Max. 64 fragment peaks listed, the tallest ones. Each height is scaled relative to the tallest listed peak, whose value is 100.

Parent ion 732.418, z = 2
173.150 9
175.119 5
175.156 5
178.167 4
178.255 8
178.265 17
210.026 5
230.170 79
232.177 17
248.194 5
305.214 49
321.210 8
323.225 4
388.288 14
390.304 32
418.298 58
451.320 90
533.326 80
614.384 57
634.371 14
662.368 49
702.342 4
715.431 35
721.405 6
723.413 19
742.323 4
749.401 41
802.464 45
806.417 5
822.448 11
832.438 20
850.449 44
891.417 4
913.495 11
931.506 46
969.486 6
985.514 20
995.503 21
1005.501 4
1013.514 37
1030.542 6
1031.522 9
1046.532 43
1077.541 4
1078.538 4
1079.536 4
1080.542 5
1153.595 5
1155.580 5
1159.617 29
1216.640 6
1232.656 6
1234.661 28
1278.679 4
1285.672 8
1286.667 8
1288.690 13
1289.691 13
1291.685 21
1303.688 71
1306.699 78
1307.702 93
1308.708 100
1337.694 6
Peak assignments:
- 451.320: y1
- 533.326: b2
- 418.298: b1
- 614.384: y2
- 662.368: b3
- 305.214: cleaved tag
- 931.506: y5
- 802.464: y4
- 850.449: b5
- 1046.532: y6
- 749.401: b4
- 1013.514: b6
- 715.431: y3
- 390.304: a1
- 995.503: b6-H2O
- 985.514: a6
- 832.438: b5-H2O
- 723.413: precursor-H2O++
- 634.371: a3
- 913.495: y5-H2O
- 822.448: a5
- 721.405: a4
Rank 1: (tmtpro)-LDESTYK(tmtpro)
Confidence in the match: 0.99
PTMs: a TMTpro tag on the N-terminus and a TMTpro tag on K7
Theoretical neutral mass: 1462.8165 Da
Cleavages seen: 6 of 6
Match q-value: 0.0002
Measured neutral mass: 1462.821 Da

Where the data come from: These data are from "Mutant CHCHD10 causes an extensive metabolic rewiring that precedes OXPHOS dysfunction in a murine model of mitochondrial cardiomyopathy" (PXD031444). Sample species: Mus musculus. Sample conditions: material: heart. enzyme=trypsin. Precursors were fragmented using HCD; instrument: Orbitrap Fusion Lumos.